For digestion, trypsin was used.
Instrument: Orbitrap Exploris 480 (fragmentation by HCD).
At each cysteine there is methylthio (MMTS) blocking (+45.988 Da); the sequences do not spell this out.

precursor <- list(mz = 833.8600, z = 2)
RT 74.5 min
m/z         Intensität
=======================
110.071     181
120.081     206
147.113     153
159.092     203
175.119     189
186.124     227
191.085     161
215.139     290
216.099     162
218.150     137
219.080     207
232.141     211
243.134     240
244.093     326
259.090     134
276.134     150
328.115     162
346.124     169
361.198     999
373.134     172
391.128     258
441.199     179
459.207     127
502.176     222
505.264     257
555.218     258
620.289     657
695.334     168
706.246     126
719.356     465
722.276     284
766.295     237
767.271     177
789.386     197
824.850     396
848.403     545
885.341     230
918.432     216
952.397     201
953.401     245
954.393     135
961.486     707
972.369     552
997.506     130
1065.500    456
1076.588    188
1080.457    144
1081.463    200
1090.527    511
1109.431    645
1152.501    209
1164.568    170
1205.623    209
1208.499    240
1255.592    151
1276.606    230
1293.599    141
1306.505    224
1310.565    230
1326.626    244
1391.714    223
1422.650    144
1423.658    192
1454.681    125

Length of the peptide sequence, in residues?
A total of 13 residues.

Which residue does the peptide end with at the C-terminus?
Arginine, i.e. R.

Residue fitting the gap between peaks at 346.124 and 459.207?
The separation is 113.083, consistent with leucine or isoleucine (L/I) at residue mass 113.084.

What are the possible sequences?
EESIVHSYPCDWR (prob. 99%)

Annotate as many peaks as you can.
imm H 110.071 | imm W 159.092 | y1 175.119 | b2 259.090 | b3-H2O 328.115 | b3 346.124 | y2 361.198 | b4-H2O 441.199 | b4 459.207 | y8(2+) 555.218 | b6 695.334 | y5 722.276 | prec-H2O(2+) 824.850 | y6 885.341 | y7 972.369 | y8 1109.431 | y9 1208.499 | b11 1306.505

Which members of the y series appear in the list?
y1, y2, y5, y6, y7, y8 and y9.

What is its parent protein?
Isoleucine--tRNA ligase, mitochondrial (Iars2, A0A0G2K261), residues 456 to 468.

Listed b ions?
b2, b3, b4, b6 and b11.